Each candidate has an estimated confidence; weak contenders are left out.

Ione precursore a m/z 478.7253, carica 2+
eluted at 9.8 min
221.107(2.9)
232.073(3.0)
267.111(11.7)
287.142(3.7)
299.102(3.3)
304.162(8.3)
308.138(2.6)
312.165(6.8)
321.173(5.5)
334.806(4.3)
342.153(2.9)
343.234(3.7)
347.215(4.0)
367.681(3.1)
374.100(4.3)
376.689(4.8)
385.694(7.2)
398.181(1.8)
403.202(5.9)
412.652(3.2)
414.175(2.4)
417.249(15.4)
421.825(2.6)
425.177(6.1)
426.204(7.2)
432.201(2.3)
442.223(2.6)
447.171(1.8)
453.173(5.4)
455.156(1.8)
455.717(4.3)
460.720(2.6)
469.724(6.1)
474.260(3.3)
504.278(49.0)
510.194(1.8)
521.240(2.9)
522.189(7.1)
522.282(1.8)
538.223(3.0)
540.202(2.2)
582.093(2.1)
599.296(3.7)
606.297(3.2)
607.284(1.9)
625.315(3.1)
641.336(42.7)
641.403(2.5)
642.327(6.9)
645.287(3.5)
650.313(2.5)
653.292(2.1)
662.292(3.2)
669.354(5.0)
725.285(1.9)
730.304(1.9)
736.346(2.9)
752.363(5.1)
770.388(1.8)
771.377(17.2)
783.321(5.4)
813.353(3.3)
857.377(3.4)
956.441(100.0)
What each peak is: y2 at 304.162 | y5-H2O^2 at 312.165 | y5^2 at 321.173 | y6-H2O^2 at 376.689 | y6^2 at 385.694 | y3 at 417.249 | a4 at 425.177 | b4 at 453.173 | precursor-H2O^2 at 469.724 | y4 at 504.278 | b5-H2O at 522.189 | b5 at 540.202 | y5 at 641.336 | b6 at 653.292 | y6-H2O at 752.363 | y6 at 770.388 | precursor at 956.441
Sequence: DAEHSLER
How sure: 99%
PTMs: none; Elemental formula: C38H61N13O16; Monoisotopic mass: 955.4359 Da; Mass error: +0.1 ppm; Share of listed intensity explained: 61%; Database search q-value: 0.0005; Protein: Serine hydroxymethyltransferase (glyA, Q9A8J6); Position in protein: 338-345; Precursor neutral mass: 955.436 Da

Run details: The sample under study is from Caulobacter vibrioides NA1000. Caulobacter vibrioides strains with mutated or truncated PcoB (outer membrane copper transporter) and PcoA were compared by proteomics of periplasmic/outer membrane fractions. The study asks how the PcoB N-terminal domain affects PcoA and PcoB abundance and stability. Recorded for this sample: strain: NA1000; medium: PYE. Peptides were generated by digestion with trypsin. MS instrument: timsTOF Pro.